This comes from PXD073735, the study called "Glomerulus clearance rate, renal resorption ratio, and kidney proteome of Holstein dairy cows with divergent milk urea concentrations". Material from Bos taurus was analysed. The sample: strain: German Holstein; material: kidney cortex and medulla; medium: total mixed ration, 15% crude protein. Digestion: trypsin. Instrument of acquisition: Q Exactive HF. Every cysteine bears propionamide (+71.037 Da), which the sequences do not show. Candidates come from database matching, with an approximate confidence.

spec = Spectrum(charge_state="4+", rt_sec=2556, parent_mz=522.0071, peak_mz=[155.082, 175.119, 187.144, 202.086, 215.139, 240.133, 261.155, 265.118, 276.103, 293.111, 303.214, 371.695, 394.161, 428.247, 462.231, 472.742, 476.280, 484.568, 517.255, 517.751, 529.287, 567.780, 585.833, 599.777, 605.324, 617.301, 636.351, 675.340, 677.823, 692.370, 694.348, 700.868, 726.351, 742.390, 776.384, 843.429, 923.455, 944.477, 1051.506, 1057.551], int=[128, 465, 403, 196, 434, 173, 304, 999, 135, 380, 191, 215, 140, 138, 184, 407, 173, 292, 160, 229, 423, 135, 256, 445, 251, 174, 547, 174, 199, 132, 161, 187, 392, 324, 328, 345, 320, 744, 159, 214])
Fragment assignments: y1 175.12, y2 303.21, y5 675.34, y6 776.38, y7 923.46, y7²⁺ 462.23, y8 1051.51, y9²⁺ 599.78, y11²⁺ 677.82, y12²⁺ 726.35, y12³⁺ 484.57, b9²⁺ 517.75, y8-H2O²⁺ 517.26, y9-CH4SO²⁺ 567.78, y12-CH4SO²⁺ 694.35, b2-NH3 240.13
Sequence: QKFETPGVM[+15.9949]QFTNEEKR (confidence 0.99)
Chemical formula: C90H141N25O30S
Error: -0.2 ppm
Explained intensity: 34%
Backbone bonds with an ion: 9 of 16
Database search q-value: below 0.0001
Measured neutral mass: 2083.999 Da